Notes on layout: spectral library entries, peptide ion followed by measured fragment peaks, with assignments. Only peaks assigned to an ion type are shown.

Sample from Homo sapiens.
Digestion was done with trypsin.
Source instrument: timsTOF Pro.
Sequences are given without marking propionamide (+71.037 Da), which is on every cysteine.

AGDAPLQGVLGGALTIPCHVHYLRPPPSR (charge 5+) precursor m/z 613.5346
244.095 7 b3
287.137 7 a4
315.134 7 b4
327.201 5 GVLG internal
339.203 8 PLQ internal
412.185 7 b5
495.292 10 PLQGV internal
525.270 8 b6
536.282 6 y5-NH3
543.954 38 y13+++
553.309 29 y5
561.813 7 y9++
581.646 8 y14+++
608.380 6 PLQGVL internal
679.876 12 y11++
692.380 6 y6-NH3
710.345 23 b8
766.900 9 y12++
781.419 4 a9
806.919 13 y13-NH3++
809.411 22 b9
815.423 100 y13++
871.964 13 y14++
922.490 17 b10
979.030 8 y16++
1071.570 5 y19++
Reliability: 0.99

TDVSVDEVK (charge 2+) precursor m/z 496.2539
217.083 5 b2
245.077 7 DE internal
246.183 8 y2
302.135 11 DVS internal
344.146 15 VDE internal
357.215 3 y3-H2O
375.222 7 y3
385.175 7 b4-H2O
401.205 4 DVSV internal
403.182 4 b4
431.180 31 SVDE internal
490.253 26 y4
502.252 8 b5
589.320 28 y5
658.344 6 y6-H2O
676.352 100 y6
775.419 65 y7
890.448 20 y8
Reliability: 0.99

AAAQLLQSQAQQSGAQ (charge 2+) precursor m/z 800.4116
342.177 30 b4
384.226 22 AAQL internal
427.267 18 a5
438.239 17 b5-NH3
455.264 61 b5
490.226 43 y5
551.319 31 b6-NH3
568.344 76 b6
600.269 20 y6-H2O
618.288 46 y6
671.314 24 y7-H2O
679.374 19 b7-NH3
689.325 45 y7
696.405 100 b7
783.433 52 b8
817.381 22 y8
886.402 35 y9-H2O
904.412 72 y9
911.490 15 b9
1032.463 33 y10
1110.588 16 b11
1145.562 18 y11
1240.652 24 y12-H2O
Reliability: 0.99

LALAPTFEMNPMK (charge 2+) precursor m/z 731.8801
298.214 32 b3
341.258 5 a4
369.249 12 b4
375.207 12 y3
472.225 7 y4-NH3
475.219 9 PTFE internal
489.251 11 y4
538.752 2 y9-H2O++
547.755 39 y9++
583.274 13 y10++
606.262 6 PTFEM internal
620.287 12 y5
720.300 15 PTFEMN internal
749.334 14 y6
896.400 20 y7
997.448 17 y8
1076.488 3 y9-H2O
1094.499 100 y9
1165.539 19 y10
1278.616 6 y11
1279.624 7 y11 isotope
1349.661 2 y12
Reliability: 0.99